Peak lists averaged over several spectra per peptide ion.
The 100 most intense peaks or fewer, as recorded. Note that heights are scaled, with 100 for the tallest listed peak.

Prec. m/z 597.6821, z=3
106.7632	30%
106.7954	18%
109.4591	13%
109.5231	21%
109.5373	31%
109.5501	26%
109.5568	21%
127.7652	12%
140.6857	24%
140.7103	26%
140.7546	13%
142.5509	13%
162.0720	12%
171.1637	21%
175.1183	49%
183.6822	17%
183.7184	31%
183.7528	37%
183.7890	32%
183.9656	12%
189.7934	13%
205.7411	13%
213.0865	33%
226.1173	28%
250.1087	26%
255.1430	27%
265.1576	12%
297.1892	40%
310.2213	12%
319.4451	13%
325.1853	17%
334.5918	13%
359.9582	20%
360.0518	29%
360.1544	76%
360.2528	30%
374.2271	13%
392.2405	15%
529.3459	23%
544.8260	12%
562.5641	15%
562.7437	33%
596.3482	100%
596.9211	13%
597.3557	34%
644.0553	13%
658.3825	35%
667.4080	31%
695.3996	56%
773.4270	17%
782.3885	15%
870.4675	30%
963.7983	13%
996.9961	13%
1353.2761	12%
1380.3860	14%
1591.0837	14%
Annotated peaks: 175.12: y1 +R, 529.35: y5, 658.38: y6 +Q[+0.9840], 773.43: y7 +D, 870.47: y8 +P, 392.24: b1 +[+304.2054]-S, 695.40: b4 +FGV, 667.41: a4
Leading candidate: [+304.2054]-SFGVLIPDQ[+0.9840]GIALR [99%]
PTMs: an iTRAQ 8-plex tag on the N-terminus and deamidation on Q9
Calculated mass: 1790.0245 Da
Intensity explained: 19%
Bond coverage: 7 of 13

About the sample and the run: The sample was sourced from Arabidopsis thaliana. MS2 fragmentation method: HCD.